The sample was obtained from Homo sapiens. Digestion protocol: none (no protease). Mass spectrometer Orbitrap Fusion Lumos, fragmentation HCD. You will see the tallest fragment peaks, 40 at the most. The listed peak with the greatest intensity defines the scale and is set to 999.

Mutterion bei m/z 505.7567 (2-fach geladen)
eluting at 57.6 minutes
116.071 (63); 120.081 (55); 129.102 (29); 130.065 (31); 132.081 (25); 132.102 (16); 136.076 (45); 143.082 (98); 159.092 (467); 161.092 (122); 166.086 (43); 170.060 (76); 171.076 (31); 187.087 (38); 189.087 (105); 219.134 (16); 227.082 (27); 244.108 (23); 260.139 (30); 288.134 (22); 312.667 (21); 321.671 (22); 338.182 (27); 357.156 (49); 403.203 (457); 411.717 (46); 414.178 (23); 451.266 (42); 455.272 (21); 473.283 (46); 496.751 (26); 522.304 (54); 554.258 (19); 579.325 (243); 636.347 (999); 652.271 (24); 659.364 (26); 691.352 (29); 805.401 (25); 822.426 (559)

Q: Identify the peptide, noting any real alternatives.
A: STWGGALRY
Certainty: very high, 99%

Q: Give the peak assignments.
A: immonium Y 136.076 | immonium W 159.092 | a2 161.092 | b2-H2O 171.076 | b2 189.087 | WG internal 244.108 | TW-CO internal 260.139 | TW internal 288.134 | y2 338.182 | b3-H2O 357.156 | y7-NH3 2+ 403.203 | y7 2+ 411.717 | b4-H2O 414.178 | y3 451.266 | p-H2O 2+ 496.751 | y4 522.304 | y5 579.325 | y6 636.347 | y7-NH3 805.401 | y7 822.426